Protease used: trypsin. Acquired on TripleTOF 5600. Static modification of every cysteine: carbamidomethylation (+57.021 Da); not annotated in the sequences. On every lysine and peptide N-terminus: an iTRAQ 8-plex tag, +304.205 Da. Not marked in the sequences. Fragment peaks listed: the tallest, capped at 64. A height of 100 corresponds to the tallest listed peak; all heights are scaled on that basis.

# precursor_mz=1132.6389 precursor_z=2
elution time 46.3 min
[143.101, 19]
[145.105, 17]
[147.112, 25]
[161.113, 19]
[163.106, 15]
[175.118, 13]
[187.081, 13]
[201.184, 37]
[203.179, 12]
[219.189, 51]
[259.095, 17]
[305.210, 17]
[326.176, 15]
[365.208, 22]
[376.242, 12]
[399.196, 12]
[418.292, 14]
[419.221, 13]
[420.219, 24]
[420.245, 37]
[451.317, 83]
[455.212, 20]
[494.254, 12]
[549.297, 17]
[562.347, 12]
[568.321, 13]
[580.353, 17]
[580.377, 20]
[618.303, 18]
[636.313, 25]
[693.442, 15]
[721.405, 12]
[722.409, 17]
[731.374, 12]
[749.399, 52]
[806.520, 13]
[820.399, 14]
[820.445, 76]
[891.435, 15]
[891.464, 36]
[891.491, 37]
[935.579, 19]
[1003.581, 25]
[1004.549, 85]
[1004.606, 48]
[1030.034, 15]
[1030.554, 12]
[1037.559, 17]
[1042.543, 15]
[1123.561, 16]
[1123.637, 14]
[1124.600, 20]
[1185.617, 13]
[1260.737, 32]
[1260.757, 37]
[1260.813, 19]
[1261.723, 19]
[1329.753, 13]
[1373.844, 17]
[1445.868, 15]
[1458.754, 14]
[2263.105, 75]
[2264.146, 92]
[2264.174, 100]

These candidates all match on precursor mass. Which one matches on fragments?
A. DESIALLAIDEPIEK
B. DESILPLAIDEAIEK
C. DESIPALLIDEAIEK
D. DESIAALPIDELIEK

Candidate D.

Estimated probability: 0.99
Assigned peaks:
y1+ +K 451.317
y2+ +E 580.353
y3+ +I 693.442
y4+ +L 806.520
y5+ +E 935.579
y8+ +PID 1260.737
y9+ +L 1373.844
b1+ +D 420.245
b3+ +ES 636.313
b4+ +I 749.399
b5+ +A 820.445
b6+ +A 891.464
b7+ +L 1004.549
b11+ 1458.754
y2-H2O+ 562.347
b3-H2O+ 618.303
b4-H2O+ 731.374
a4+ 721.405
p-H2O++ 1123.637
internal-PIDE 455.212
whole tag 305.210